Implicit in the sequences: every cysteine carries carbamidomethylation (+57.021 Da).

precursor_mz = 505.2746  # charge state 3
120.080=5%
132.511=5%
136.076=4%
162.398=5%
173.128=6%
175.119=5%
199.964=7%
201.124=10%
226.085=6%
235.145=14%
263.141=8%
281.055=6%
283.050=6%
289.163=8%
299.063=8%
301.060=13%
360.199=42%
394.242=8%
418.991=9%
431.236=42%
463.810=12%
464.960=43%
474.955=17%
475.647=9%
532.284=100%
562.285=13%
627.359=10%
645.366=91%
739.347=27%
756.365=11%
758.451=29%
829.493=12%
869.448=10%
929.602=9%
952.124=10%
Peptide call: ISAGNNQAILTAANR
Reliability: 0.99
Modifications: none | Molecular formula: C62H108N22O22 | Mass error: +0.7 ppm | Share of listed intensity explained: 65% | Cleavages seen: 9 of 14 | From protein: Transcription factor Sp4 (SP4, Q02446) | Position in protein: 199-213 | Taxon: Homo sapiens
Fragment assignments: 175.119: y1, 289.163: y2, 360.199: y3, 431.236: y4, 532.284: y5, 645.366: y6, 758.451: y7, 829.493: y8, 201.124: b2, 756.365: b8, 869.448: b9, 627.359: y6-18, 739.347: b8-17, 173.128: a2

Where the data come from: This sample is of Homo sapiens origin. The fragments were produced by HCD.